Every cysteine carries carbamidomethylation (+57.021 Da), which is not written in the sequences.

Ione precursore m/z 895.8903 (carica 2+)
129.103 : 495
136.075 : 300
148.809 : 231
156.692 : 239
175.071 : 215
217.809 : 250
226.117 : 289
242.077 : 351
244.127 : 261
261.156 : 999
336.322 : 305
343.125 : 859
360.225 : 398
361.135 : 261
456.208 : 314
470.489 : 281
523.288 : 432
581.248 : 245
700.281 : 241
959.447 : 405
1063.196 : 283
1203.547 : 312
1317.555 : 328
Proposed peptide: DSGTLNDEGSYEYVNK
Match confidence: very likely
Also possible: none in contention
Formula: C75H111N19O32; Precursor error: +1.0 ppm; Share of listed intensity explained: 68%; Order not shown by the fragments: D1-T4, N6-E8, G9-E12, N15-K16
Assigned peaks: y1-H2O = 129.103; immonium Y = 136.075; a2 = 175.071; b3-H2O = 242.077; y2-NH3 = 244.127; y2 = 261.156; b4-H2O = 343.125; y3 = 360.225; b4 = 361.135; b5-H2O = 456.208; y4 = 523.288; y8 = 959.447; y11 = 1317.555

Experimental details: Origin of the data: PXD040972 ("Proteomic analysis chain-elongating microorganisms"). Digestion was done with trypsin. Instrument: Q Exactive (fragmentation by HCD).